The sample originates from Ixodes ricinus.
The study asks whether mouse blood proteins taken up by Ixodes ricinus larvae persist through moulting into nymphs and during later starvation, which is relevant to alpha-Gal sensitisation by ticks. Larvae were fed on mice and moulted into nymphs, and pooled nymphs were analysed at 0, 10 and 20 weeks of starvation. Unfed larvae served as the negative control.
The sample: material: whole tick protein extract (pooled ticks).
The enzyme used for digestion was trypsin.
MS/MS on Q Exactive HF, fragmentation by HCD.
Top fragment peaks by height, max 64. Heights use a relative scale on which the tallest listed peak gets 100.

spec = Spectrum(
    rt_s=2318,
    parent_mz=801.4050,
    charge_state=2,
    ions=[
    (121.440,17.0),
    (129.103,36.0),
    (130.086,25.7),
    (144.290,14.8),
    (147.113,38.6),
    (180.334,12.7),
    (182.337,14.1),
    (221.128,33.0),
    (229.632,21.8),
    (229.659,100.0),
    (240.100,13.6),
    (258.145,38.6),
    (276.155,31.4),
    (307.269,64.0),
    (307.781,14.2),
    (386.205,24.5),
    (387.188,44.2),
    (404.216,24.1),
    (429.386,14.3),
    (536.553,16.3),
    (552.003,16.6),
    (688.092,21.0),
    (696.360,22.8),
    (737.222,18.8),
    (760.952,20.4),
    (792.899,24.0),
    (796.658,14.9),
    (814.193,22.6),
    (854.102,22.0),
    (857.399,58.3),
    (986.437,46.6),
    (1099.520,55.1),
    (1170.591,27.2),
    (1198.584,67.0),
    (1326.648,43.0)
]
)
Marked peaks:
m/z 129.103: y1-H2O
m/z 130.086: y1-NH3
m/z 147.113: y1
m/z 258.145: y2-H2O
m/z 276.155: y2
m/z 386.205: y3-H2O
m/z 387.188: y3-NH3
m/z 404.216: y3
m/z 792.899: precursor-NH3^2+
m/z 857.399: b7
m/z 986.437: b8
m/z 1099.520: b9
m/z 1170.591: a10
m/z 1198.584: b10
m/z 1326.648: b11
Top candidate: EVDRLEDELVQEK (99%)
Matched intensity: 54%
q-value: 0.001